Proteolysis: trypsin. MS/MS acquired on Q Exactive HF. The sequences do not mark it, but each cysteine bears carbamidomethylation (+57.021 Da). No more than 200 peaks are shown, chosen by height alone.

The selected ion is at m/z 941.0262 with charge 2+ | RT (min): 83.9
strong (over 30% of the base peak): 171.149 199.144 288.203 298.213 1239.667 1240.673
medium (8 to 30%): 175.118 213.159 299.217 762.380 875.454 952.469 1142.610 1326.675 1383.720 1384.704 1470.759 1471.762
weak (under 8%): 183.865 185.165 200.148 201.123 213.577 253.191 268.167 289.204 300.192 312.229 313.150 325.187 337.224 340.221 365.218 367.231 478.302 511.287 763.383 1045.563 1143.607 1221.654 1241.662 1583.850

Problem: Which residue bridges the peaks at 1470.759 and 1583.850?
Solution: The spacing comes out at 113.091. That corresponds to leucine or isoleucine (L/I), residue mass 113.084.

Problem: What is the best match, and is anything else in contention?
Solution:
- VVVISGSPPGIIGSTNDIR | confident

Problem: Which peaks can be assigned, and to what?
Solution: [(171.149, "a2"), (175.118, "y1"), (185.165, "VI-CO internal"), (199.144, "b2"), (200.148, "b2 iso1"), (201.123, "IS internal"), (213.159, "VI internal"), (268.167, "PGI internal"), (288.203, "y2"), (289.204, "y2 iso1"), (298.213, "b3"), (299.217, "b3 iso1"), (300.192, "VIS internal"), (312.229, "VVI internal"), (365.218, "PPGI internal"), (478.302, "PPGII internal"), (762.380, "y7"), (763.383, "y7 iso1"), (875.454, "y8"), (1045.563, "y10"), (1142.610, "y11"), (1143.607, "y11 iso1"), (1221.654, "y12-H2O"), (1239.667, "y12"), (1240.673, "y12 iso1"), (1383.720, "y14"), (1470.759, "y15"), (1471.762, "y15 iso1"), (1583.850, "y16")]

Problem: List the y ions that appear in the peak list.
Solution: y1, y2, y7, y8, y10, y11, y12, y14, y15 and y16.

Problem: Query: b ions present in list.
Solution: b2 and b3.

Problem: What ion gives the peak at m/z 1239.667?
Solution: The ion at m/z 1239.667 is y12, corresponding to the last 12 residues (PPGIIGSTNDIR), charge 1+.

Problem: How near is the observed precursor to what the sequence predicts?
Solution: The error is +0.6 ppm relative to the theoretical m/z of 941.0256.